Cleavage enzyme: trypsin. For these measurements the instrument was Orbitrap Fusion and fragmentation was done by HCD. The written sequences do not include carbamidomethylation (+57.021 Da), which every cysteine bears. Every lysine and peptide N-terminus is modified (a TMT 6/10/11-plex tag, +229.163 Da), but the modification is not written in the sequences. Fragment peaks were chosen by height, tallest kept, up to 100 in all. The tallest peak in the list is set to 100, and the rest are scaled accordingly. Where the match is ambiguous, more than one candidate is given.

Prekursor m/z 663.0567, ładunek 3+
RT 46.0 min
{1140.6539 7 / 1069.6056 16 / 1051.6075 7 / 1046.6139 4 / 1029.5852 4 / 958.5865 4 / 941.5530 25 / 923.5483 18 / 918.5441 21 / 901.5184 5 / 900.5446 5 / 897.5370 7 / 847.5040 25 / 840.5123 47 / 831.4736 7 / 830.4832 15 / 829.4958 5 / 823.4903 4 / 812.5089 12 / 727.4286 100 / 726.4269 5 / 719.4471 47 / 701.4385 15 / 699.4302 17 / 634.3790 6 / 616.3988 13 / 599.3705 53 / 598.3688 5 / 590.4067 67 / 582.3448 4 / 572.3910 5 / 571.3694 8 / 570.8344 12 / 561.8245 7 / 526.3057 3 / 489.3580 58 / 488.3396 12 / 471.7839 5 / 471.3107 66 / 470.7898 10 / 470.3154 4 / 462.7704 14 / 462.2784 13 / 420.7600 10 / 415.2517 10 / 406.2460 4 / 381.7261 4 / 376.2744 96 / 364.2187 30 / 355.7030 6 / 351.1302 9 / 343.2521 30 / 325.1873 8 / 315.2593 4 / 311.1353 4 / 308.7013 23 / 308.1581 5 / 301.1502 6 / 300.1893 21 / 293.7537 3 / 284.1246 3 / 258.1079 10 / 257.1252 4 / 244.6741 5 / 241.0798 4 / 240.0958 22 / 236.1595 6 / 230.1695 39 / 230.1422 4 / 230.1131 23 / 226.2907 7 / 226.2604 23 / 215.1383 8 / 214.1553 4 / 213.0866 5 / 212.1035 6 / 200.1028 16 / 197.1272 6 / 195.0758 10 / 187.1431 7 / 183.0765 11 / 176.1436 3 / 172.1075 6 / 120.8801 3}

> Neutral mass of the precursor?
The m/z less the proton mass (1.00728), all multiplied by 3, is 1986.148 Da.

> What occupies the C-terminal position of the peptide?
Lysine, symbol K.

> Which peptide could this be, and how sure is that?
LQQQLTQAQETLK
Probability correct: 99%

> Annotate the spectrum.
b4 727.4286; y1 376.2744; y3 590.4067; b2 471.3107; y2 489.3580; b3 599.3705; b5 840.5123; y4 719.4471; cleaved tag 230.1695; b1 343.2521; y5 847.5040; b6 941.5530; internal TQ 230.1131; internal QE-18 240.0958; y6 918.5441; b6-18 923.5483; a4 699.4302; b7 1069.6056; internal QA 200.1028; y5-17 830.4832; y4-18 701.4385; y5-18^2 415.2517; internal QE 258.1079; internal LT 215.1383; a3 571.3694; internal LT-28 187.1431; b7-18 1051.6075; b8 1140.6539; internal QA-28 172.1075; internal TQA 301.1502; internal TQ-18 212.1035; internal LT-18 197.1272; y3-18 572.3910; y5-18 829.4958; y6-17 901.5184; b3-17 582.3448; y7-17 1029.5852; b5-17 823.4903; internal QQ 257.1252; a1 315.2593

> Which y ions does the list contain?
y1, y2, y3, y4, y5 and y6.

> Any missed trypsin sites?
No.

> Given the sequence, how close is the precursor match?
Calculated m/z: 663.0578; error: -1.6 ppm.

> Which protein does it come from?
Transducin beta-like protein 2 (TBL2, Q9Y4P3), residues 428 to 440.